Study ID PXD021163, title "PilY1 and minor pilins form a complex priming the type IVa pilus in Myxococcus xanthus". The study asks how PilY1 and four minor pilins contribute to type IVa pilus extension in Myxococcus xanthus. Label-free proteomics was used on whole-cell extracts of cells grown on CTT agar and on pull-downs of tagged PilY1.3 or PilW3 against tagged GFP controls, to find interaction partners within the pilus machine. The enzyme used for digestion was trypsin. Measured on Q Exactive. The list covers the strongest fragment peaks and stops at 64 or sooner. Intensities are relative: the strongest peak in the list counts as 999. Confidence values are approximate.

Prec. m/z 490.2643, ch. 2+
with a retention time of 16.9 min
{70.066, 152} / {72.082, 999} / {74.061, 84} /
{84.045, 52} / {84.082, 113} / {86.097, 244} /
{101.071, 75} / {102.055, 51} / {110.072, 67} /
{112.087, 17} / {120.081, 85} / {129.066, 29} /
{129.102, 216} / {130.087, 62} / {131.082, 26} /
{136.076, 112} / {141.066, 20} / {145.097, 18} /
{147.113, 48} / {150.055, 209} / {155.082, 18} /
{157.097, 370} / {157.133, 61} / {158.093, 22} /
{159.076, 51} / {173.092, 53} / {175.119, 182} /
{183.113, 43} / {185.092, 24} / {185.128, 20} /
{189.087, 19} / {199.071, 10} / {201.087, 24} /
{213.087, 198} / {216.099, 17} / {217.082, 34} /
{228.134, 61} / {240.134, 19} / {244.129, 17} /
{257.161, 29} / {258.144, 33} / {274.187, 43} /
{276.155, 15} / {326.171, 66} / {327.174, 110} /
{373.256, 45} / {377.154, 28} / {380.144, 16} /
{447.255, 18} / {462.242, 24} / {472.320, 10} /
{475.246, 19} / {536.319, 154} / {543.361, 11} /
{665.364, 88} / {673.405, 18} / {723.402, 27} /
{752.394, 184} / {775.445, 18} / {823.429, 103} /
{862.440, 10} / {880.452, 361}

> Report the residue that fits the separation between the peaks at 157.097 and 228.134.
Observed difference: 71.037. Matching residue: alanine (A). Residue mass: 71.037.

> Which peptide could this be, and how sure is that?
VGASEYVVR
Reliability: 99%
Could also be: none

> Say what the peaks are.
imm V at 72.082; imm E-H2O at 84.045; int GA-CO at 101.071; imm E at 102.055; imm R-NH3 at 112.087; int GA at 129.066; a2+ at 129.102; int AS-CO at 131.082; imm Y at 136.076; int AS-H2O at 141.066; b2+ at 157.097; y1-NH3+ at 158.093; int AS at 159.076; y1+ at 175.119; int SE-CO at 189.087; int SE-H2O at 199.071; int GAS at 216.099; int SE at 217.082; b3+ at 228.134; y2-NH3+ at 257.161; y2+ at 274.187; y3+ at 373.256; int SEY at 380.144; y4+ at 536.319; y5+ at 665.364; y6+ at 752.394; y7+ at 823.429; y8-H2O+ at 862.440; y8+ at 880.452

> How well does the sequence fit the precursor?
Error in ppm: +0.6 (calculated m/z 490.2640).